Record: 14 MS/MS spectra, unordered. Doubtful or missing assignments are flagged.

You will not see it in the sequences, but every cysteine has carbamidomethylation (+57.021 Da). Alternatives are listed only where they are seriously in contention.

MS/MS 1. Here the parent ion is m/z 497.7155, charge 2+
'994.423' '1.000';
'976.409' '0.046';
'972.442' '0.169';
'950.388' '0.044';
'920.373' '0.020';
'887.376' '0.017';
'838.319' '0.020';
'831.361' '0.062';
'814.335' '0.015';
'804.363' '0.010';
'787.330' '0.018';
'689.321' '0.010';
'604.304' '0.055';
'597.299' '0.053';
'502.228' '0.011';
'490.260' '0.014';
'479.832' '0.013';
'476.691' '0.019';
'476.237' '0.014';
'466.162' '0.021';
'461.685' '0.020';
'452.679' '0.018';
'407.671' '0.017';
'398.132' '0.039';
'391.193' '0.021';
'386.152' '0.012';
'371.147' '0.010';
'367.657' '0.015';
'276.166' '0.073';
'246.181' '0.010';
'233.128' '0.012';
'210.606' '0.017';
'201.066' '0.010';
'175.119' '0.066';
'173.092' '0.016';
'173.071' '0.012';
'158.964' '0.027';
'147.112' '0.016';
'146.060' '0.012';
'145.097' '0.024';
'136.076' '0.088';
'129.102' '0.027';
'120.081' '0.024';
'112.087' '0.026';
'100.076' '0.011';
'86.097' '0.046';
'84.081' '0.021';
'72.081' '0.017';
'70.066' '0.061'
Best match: YPDATYSR and a sodium ion in place of a proton (+21.982 Da), position not fixed by the fragments, probability 70%
Matched peaks: 994.42 = precursor+; 136.08 = Y immonium; 175.12 = y1+; 831.36 = y7+; 70.07 = P immonium; 597.30 = y5+; 398.13 = b3+; 112.09 = R-NH3 immonium; 407.67 = y7-NH3++; 367.66 = y6++; 814.34 = y7-NH3+; 233.13 = a2+

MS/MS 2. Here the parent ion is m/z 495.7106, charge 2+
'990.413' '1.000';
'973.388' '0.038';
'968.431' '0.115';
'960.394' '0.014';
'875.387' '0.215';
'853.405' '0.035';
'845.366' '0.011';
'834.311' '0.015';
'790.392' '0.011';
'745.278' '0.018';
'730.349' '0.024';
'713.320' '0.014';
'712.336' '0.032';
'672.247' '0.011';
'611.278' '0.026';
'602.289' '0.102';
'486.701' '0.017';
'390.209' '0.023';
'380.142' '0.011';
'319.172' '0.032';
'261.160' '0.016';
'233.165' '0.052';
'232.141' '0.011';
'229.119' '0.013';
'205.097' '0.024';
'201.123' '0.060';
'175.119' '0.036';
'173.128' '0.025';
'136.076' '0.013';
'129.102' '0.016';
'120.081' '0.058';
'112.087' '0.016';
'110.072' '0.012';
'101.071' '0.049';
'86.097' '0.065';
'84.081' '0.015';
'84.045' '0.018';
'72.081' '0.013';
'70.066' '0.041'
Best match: DLEYESGR and a sodium ion in place of a proton (+21.982 Da), position not fixed by the fragments, probability 90%
Matched peaks: 990.41 = precursor+; 875.39 = y7+; 86.10 = L/I immonium; 201.12 = a2+; 175.12 = y1+; 319.17 = y3+; 611.28 = y5+; 84.05 = E-H2O immonium; 745.28 = y6-NH3+; 486.70 = precursor-H2O++; 112.09 = R-NH3 immonium; 136.08 = Y immonium; 229.12 = b2+; 380.14 = b3+; 672.25 = b5+; 232.14 = y2+

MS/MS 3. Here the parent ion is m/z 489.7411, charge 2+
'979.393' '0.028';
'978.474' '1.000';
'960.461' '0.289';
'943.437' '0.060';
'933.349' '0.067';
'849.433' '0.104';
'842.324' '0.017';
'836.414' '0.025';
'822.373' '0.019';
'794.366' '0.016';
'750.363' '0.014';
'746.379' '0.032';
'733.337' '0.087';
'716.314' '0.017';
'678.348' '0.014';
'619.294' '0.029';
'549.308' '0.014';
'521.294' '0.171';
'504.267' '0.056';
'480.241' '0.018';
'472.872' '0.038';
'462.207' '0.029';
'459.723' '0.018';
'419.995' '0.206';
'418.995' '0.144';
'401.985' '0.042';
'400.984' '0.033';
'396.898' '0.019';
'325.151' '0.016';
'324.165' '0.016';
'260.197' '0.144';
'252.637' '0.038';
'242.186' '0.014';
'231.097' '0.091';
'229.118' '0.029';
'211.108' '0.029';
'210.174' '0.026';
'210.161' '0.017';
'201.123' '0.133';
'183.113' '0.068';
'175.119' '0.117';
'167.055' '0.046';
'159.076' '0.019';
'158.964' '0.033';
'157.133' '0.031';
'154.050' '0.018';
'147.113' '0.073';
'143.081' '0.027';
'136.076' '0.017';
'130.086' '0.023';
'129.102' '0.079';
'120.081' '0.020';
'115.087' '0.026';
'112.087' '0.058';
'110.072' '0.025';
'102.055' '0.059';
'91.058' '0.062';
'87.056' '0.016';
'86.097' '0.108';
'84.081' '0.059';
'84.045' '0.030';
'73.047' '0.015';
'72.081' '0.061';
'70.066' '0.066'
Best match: EVNDW(kyn)RR, probability 90%
Mass error: -0.3 ppm; Matched intensity: 47%; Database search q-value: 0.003
Matched peaks: 978.47 = precursor+; 521.29 = y3+; 201.12 = a2+; 175.12 = y1+; 849.43 = y6+; 733.34 = y5-NH3+; 72.08 = V immonium; 102.06 = a1+; 112.09 = R-NH3 immonium; 504.27 = y3-NH3+; 84.05 = E-H2O immonium; 211.11 = b2-H2O+; 462.21 = internal-DW(kyn)R; 229.12 = b2+; 619.29 = y4-NH3+; 325.15 = b3-H2O+; 87.06 = N immonium; 750.36 = y5+

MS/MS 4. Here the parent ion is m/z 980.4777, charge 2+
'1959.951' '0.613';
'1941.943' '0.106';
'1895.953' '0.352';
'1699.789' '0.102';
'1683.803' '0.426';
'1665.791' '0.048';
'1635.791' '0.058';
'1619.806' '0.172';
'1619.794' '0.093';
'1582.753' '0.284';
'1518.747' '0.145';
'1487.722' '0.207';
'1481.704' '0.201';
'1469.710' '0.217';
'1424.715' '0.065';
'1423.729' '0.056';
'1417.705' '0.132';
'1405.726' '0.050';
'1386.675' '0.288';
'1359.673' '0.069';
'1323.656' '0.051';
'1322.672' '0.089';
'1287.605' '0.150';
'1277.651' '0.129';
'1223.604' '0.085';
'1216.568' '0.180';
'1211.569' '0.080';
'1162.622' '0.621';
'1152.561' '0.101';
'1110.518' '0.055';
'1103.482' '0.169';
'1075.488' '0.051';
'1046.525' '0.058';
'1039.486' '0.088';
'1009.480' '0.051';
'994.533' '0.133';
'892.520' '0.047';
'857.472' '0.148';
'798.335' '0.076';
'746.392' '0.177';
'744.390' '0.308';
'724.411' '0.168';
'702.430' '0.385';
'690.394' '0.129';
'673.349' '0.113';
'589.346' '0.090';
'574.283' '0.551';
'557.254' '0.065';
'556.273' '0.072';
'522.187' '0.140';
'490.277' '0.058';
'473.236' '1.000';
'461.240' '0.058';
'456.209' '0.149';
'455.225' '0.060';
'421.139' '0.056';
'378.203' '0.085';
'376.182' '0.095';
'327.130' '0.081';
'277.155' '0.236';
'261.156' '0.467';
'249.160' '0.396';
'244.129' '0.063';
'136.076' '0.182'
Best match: YITTGM(ox)DPAHIAVTPDNK, probability 99%
Mass error: +0.0 ppm; Matched intensity: 80%; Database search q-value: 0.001
Matched peaks: 473.24 = y4+; 1162.62 = y11+; 1959.95 = precursor+; 574.28 = y5+; 261.16 = y2+; 1683.80 = y16+; 249.16 = a2+; 744.39 = y7+; 1386.68 = b13+; 1582.75 = y15+; 277.16 = b2+; 1469.71 = b14-H2O+; 1487.72 = b14+; 1481.70 = y14+; 136.08 = Y immonium; 1216.57 = b11+; 1619.81 = y16-CH4SO+; 1103.48 = b10+; 1287.61 = b12+; 456.21 = y4-NH3+; 857.47 = y8+; 1518.75 = y15-CH4SO+; 994.53 = y9+; 1417.71 = y14-CH4SO+; 1277.65 = y12+; 673.35 = y6+; 1699.79 = b16+; 376.18 = y3+; 589.35 = internal-PAHIAV; 1322.67 = b13-CH4SO+; 1039.49 = b10-CH4SO+; 378.20 = b3+; 1223.60 = b12-CH4SO+; 327.13 = internal-PDN; 798.34 = b7+; 556.27 = y5-H2O+; 557.25 = y5-NH3+; 244.13 = y2-NH3+; 455.23 = y4-H2O+; 490.28 = internal-PAHIA; 461.24 = b4-H2O+; 1423.73 = b14-CH4SO+; 421.14 = internal-TGM(ox)D; 1075.49 = a10+; 1665.79 = y16-H2O+

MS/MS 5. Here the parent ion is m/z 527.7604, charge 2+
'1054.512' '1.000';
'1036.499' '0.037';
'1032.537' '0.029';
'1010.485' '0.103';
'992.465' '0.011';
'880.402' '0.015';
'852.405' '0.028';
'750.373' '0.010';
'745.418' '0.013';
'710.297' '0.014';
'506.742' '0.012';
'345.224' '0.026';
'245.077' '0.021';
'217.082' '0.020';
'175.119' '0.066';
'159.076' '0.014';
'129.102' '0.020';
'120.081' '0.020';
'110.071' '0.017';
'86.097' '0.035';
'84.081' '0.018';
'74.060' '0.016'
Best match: TGESLAEGIR with a sodium ion in place of a proton (+21.982 Da) (unlocalised), probability 40%
Matched peaks: 1054.51 = precursor+; 175.12 = y1+; 86.10 = L/I immonium; 852.41 = a9+; 345.22 = y3+; 74.06 = a1+; 880.40 = b9+; 159.08 = b2+; 710.30 = b7+; 745.42 = y7+

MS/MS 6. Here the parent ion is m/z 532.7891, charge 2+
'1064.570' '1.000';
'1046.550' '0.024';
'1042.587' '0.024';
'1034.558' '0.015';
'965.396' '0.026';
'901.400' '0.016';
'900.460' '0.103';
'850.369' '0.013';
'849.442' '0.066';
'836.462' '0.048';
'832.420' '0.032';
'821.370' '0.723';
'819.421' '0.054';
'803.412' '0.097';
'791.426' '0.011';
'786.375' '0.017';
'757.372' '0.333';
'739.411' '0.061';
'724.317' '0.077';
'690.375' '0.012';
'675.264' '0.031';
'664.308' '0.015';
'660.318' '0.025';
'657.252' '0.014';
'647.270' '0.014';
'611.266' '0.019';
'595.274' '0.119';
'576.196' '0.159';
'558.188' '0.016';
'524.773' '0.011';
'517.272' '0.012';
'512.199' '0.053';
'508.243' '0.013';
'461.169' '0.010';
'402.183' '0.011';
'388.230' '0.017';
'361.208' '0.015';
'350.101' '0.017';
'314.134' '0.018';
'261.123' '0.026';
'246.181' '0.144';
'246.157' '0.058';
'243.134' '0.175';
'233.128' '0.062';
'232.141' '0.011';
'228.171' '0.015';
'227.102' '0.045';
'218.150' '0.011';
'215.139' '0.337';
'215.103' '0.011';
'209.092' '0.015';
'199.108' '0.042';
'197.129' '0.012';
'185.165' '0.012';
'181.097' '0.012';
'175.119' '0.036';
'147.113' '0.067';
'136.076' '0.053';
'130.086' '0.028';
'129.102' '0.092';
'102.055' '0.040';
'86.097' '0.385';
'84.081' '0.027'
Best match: SKPIIEEAR + a sodium ion in place of a proton (+21.982 Da) (site open), probability 40%
Matched peaks: 1064.57 = precursor+; 86.10 = L/I immonium; 849.44 = y7+; 246.16 = y2+; 819.42 = b7+; 199.11 = b2-NH3+; 102.06 = E immonium; 175.12 = y1+; 832.42 = y7-NH3+; 84.08 = K-NH3 immonium; 690.38 = b6+; 791.43 = a7+

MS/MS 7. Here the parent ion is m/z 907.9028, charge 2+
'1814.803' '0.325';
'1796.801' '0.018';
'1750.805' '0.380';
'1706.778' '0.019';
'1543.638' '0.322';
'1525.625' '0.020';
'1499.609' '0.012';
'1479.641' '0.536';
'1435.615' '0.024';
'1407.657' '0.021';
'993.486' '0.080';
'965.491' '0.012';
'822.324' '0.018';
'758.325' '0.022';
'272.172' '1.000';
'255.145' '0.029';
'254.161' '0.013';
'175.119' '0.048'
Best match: TGLTLEQIDAM(ox)GCDPR plus a sodium ion in place of a proton (+21.982 Da), site not determined, probability 40%
Matched peaks: 272.17 = y2+; 1479.64 = b14-CH4SO+; 1814.80 = precursor+; 1543.64 = b14+; 993.49 = b9+; 175.12 = y1+; 255.15 = y2-NH3+; 758.33 = y7-CH4SO+; 1525.63 = b14-H2O+; 822.32 = y7+; 254.16 = y2-H2O+; 965.49 = a9+

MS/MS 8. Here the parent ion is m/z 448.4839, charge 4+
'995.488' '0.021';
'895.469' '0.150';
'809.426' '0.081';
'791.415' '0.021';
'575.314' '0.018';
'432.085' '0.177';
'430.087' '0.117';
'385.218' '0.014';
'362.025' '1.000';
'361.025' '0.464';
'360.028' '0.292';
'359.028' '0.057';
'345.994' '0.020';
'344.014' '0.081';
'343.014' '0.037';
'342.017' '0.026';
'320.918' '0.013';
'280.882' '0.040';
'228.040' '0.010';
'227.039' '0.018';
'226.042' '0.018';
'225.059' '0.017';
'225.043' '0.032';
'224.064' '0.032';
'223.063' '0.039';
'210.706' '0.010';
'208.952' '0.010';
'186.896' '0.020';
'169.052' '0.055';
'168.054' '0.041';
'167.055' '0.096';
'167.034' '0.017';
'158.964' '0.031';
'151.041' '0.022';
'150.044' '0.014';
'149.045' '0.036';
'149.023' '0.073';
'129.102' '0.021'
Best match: KAQGPGGTVGEPHTAVER, probability 60%
Matched peaks: 809.43 = y7+; 995.49 = y9+; 791.42 = y7-H2O+; 575.31 = y5+; 385.22 = b4+

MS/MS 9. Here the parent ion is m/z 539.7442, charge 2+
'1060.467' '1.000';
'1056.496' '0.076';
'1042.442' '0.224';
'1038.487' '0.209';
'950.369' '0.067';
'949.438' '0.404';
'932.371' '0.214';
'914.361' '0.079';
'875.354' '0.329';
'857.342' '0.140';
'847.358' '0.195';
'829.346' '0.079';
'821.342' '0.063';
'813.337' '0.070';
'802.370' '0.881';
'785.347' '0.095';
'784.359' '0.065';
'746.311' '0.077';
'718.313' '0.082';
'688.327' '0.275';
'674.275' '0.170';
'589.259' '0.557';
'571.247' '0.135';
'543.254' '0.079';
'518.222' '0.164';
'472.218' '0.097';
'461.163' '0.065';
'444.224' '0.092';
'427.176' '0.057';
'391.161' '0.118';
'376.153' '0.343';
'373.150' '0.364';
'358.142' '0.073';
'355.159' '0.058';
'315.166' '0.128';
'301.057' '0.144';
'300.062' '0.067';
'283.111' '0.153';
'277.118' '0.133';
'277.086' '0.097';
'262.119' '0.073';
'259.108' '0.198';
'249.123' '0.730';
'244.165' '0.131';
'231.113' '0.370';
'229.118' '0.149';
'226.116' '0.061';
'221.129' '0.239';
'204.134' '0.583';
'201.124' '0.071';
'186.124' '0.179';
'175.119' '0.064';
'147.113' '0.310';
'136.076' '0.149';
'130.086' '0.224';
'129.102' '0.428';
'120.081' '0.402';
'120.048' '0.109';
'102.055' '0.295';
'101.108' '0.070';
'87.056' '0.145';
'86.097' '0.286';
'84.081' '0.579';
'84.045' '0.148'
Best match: EFNVAYEGK with a sodium ion in place of a proton (+21.982 Da) (unlocalised), probability 90%
Matched peaks: 802.37 = y7+; 249.12 = a2+; 204.13 = y2+; 84.08 = K-NH3 immonium; 589.26 = y5+; 129.10 = y1-H2O+; 949.44 = y8+; 120.08 = F immonium; 373.15 = b3-H2O+; 875.35 = b7+; 147.11 = y1+; 102.06 = a1+; 688.33 = y6+; 130.09 = y1-NH3+; 932.37 = b8+; 259.11 = b2-H2O+; 847.36 = a7+; 186.12 = y2-H2O+; 518.22 = y4+; 136.08 = Y immonium; 84.05 = E-H2O immonium; 87.06 = N immonium; 857.34 = b7-H2O+; 571.25 = y5-H2O+; 277.12 = b2+; 391.16 = b3+; 472.22 = b4-H2O+; 785.35 = y7-NH3+; 543.25 = b5-H2O+; 914.36 = b8-H2O+; 262.12 = internal-FN; 101.11 = K immonium; 784.36 = y7-H2O+; 355.16 = y3+

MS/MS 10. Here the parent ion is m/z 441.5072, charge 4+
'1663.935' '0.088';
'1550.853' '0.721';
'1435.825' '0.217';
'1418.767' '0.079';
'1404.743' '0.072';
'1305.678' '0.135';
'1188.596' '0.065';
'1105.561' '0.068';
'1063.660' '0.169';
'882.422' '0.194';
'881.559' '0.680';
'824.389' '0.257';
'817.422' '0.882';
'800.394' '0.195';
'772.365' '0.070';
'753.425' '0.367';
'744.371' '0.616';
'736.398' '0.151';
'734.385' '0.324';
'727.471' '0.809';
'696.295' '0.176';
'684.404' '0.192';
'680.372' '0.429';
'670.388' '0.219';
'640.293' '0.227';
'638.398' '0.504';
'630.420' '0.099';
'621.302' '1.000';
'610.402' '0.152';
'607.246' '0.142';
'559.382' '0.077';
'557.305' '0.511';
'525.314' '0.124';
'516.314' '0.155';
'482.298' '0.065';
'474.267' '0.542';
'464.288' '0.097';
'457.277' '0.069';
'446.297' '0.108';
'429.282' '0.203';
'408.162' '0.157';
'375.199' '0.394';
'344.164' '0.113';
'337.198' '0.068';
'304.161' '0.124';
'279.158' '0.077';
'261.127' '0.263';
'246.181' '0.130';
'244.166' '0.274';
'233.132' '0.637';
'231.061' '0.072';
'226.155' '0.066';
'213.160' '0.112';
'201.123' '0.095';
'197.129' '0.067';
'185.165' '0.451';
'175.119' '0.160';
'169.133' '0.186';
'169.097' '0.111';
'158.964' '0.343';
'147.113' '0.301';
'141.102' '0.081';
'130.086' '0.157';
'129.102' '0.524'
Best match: VIDDEKHAKPAITVVK, probability 99%
Mass error: +0.5 ppm; Matched intensity: 26%; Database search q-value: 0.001
Matched peaks: 727.47 = y7+; 1550.85 = y14+; 129.10 = y1-H2O+; 185.17 = a2+; 147.11 = y1+; 1435.83 = y13+; 1063.66 = y10+; 130.09 = y1-NH3+; 246.18 = y2+; 213.16 = b2+; 446.30 = y4+; 630.42 = y6+; 1663.94 = y15+; 1418.77 = b13+; 559.38 = y5+; 337.20 = internal-KHA; 482.30 = internal-PAITV

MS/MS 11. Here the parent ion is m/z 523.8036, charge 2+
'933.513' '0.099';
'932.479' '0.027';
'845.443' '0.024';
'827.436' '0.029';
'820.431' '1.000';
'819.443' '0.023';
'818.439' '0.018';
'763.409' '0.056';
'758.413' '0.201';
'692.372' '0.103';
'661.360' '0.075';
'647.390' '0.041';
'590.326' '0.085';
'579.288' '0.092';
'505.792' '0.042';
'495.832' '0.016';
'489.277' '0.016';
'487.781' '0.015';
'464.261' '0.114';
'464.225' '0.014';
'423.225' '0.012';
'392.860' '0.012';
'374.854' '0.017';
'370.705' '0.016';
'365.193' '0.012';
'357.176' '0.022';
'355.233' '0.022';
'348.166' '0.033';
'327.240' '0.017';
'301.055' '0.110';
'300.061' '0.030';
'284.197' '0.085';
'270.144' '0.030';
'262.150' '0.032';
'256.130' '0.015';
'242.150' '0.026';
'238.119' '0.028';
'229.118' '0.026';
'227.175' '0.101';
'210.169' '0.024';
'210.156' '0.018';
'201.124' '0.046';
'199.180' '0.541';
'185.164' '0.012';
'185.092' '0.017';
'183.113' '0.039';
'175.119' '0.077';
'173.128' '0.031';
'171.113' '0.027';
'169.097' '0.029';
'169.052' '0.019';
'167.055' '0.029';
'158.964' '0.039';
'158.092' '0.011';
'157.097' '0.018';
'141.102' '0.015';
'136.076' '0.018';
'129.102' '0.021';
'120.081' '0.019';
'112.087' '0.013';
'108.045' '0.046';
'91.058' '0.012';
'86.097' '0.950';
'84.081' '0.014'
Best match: IIGAIDVW(kyn)R, probability 90%
Mass error: +0.6 ppm; Matched intensity: 72%; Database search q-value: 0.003
Matched peaks: 820.43 = y7+; 86.10 = L/I immonium; 199.18 = a2+; 464.26 = y3+; 692.37 = y5+; 227.18 = b2+; 933.51 = y8+; 579.29 = y4+; 284.20 = b3+; 175.12 = y1+; 763.41 = y6+; 201.12 = internal-ID-CO; 348.17 = y2-NH3+; 171.11 = internal-IG; 229.12 = internal-ID; 242.15 = internal-IGA; 355.23 = b4+; 357.18 = internal-GAID; 327.24 = a4+; 112.09 = R-NH3 immonium; 365.19 = y2+; 158.09 = y1-NH3+

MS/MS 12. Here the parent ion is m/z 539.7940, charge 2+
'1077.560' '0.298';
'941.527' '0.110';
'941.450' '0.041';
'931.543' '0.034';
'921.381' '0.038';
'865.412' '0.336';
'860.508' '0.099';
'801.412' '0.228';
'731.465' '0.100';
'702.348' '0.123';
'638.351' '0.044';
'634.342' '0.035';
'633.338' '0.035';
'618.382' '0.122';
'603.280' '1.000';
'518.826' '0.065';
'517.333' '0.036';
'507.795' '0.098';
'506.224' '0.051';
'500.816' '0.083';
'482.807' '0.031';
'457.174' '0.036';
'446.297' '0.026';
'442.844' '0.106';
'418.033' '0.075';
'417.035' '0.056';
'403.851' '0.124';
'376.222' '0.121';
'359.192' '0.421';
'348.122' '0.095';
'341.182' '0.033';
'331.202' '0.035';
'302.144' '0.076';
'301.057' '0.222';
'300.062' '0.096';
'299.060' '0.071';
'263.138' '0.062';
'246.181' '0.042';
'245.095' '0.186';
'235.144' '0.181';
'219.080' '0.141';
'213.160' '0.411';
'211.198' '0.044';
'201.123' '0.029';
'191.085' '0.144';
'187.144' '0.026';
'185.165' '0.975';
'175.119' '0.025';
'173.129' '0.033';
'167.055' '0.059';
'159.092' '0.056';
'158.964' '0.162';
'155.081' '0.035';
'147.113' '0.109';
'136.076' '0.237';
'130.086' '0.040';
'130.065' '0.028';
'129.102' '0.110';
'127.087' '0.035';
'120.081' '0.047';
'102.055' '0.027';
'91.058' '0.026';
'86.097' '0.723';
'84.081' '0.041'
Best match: LVYVPM(ox)PDK via the M+1 peak, probability 90%
Matched intensity: 68%; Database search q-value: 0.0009
Matched peaks: 603.28 = y5+; 185.17 = a2+; 86.10 = L/I immonium; 359.19 = y3+; 213.16 = b2+; 865.41 = y7+; 1077.56 = precursor+; 136.08 = Y immonium; 801.41 = y7-CH4SO+; 245.10 = internal-PM(ox); 235.14 = internal-VY-CO; 702.35 = y6+; 376.22 = b3+; 129.10 = y1-H2O+; 147.11 = y1+; 302.14 = y5++; 263.14 = internal-VY; 506.22 = y4+; 638.35 = y6-CH4SO+; 84.08 = K-NH3 immonium; 130.09 = y1-NH3+; 457.17 = internal-PM(ox)PD; 341.18 = y3-H2O+

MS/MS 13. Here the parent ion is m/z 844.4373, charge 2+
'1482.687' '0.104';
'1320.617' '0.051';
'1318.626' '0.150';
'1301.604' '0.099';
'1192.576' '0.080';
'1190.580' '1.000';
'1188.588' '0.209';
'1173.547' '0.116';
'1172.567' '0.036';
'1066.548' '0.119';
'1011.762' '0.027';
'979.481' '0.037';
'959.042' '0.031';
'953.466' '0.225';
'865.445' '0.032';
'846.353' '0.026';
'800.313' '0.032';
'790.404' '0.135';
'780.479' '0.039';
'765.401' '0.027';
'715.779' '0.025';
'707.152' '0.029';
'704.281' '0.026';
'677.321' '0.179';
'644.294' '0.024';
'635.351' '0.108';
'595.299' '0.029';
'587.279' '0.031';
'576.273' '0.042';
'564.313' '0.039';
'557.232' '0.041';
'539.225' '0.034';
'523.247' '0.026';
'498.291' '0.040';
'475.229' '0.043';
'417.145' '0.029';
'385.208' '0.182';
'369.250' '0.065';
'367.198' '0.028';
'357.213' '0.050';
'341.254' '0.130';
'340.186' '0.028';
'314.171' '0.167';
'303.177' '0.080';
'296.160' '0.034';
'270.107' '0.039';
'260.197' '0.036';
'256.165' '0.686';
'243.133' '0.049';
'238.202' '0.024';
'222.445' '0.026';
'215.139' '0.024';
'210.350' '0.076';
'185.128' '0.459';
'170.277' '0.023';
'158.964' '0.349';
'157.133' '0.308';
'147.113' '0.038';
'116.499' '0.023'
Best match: ALAIEPNNTEAW(kyn)NLK, probability 90%
Mass error: +1.4 ppm; Matched intensity: 58%; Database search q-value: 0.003
Matched peaks: 1190.58 = y10+; 256.17 = b3+; 185.13 = b2+; 157.13 = a2+; 314.17 = internal-AIE; 341.25 = a4+; 1173.55 = y10-NH3+; 635.35 = y5+; 1301.60 = y11-H2O+; 369.25 = b4+; 357.21 = y3-NH3+; 243.13 = internal-IE; 498.29 = b5+; 564.31 = y4+; 147.11 = y1+; 979.48 = y8+; 1172.57 = y10-H2O+; 260.20 = y2+; 296.16 = internal-AIE-H2O; 865.45 = y7+; 587.28 = y10-NH3++; 340.19 = internal-IEP; 215.14 = internal-IE-CO

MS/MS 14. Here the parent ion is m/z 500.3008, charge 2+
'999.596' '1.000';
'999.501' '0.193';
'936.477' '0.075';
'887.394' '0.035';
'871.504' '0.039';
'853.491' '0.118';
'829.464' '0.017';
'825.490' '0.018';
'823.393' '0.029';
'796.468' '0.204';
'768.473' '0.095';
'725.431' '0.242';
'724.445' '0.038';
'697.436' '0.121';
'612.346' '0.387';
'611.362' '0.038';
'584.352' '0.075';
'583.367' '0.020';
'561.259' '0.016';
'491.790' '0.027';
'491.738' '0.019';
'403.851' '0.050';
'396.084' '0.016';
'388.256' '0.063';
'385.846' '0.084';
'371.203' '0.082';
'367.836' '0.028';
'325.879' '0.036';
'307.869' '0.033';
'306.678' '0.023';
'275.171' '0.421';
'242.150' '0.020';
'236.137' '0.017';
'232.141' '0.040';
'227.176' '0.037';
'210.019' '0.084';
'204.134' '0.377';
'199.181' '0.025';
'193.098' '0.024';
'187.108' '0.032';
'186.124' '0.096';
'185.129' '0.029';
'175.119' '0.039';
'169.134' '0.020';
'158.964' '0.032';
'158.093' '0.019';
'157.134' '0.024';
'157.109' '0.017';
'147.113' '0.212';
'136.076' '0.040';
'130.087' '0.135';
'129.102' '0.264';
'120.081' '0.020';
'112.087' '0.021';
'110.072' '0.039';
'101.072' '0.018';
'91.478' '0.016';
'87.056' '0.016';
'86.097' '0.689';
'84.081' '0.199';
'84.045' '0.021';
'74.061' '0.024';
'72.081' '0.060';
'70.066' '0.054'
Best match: RVN(deam)QIIAGK, probability 90%
Mass error: -0.2 ppm; Matched intensity: 80%
Matched peaks: 999.60 = precursor+; 86.10 = L/I immonium; 275.17 = y3+; 612.35 = b5+; 204.13 = y2+; 129.10 = y1-H2O+; 725.43 = b6+; 147.11 = y1+; 796.47 = b7+; 84.08 = K-NH3 immonium; 130.09 = y1-NH3+; 697.44 = a6+; 853.49 = b8+; 186.12 = y2-H2O+; 768.47 = a7+; 371.20 = b3+; 584.35 = a5+; 388.26 = y4+; 72.08 = V immonium; 227.18 = internal-II; 187.11 = y2-NH3+; 185.13 = internal-IA; 491.79 = precursor-NH3++; 199.18 = internal-II-CO; 157.13 = internal-IA-CO; 306.68 = b5++; 112.09 = R-NH3 immonium; 84.05 = Q-NH3 immonium; 242.15 = internal-QI; 101.07 = Q immonium; 825.49 = a8+

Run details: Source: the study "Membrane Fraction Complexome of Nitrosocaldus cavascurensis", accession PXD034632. The specimen is from Candidatus Nitrosocaldus cavascurensis. The study investigates the subunit composition of the archaeal ammonia monooxygenase (AMO) complex using blue-native PAGE complexome profiling of membrane protein complexes. This dataset covers the thermophilic ammonia-oxidizing archaeon Nitrosocaldus cavascurensis, grown as a bioreactor batch culture; selected gel bands from one membrane preparation were analysed by mass spectrometry. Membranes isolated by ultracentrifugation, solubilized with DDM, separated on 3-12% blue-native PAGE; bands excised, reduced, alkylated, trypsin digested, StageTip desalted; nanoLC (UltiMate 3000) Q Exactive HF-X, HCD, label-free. Digest: trypsin. These are deconvoluted peaks, so an ion of higher charge, the precursor included, can appear at its 1+ m/z.